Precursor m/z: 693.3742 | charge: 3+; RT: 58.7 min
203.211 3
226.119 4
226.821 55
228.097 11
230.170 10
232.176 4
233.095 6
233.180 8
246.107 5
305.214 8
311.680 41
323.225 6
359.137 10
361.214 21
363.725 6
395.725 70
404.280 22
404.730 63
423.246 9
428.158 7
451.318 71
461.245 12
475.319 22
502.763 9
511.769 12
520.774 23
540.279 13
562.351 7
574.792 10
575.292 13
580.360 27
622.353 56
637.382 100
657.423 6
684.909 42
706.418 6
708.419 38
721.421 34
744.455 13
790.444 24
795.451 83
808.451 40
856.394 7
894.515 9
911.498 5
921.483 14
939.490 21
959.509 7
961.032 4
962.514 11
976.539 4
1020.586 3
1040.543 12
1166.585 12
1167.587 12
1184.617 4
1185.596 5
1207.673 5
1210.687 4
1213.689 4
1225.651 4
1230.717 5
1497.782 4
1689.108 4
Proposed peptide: (tmtpro)-VAM(ox)VSMTGSVSAGEK(tmtpro)
How sure: 99%
PTMs: a TMTpro tag on the N-terminus, oxidation on M3 and a TMTpro tag on K15
Calculated mass: 2077.1045 Da
Mass error: -1.8 ppm
Share of listed intensity explained: 56%
Bonds covered: 13 of 14
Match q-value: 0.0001
Neutral mass: 2077.101 Da
Ion assignments:
637.382	y3
795.451	y5
451.318	y1
622.353	b3
808.451	b5
708.419	y4
721.421	b4
580.360	y2
790.444	b5-H2O
475.319	b2
404.280	b1
939.490	b6
921.483	b6-H2O
744.455	b5-CH4SO
1167.587	b9-H2O iso1
1166.585	b9-H2O
1040.543	b7
228.097	int(TGS-H2O)
894.515	y6
305.214	cleaved tag
562.351	y2-H2O
233.095	int(MT)
657.423	b4-CH4SO
911.498	a6
246.107	int(TGS)
976.539	b7-CH4SO

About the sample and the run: The proteins had been digested by trypsin. Which instrument? Orbitrap Fusion Lumos.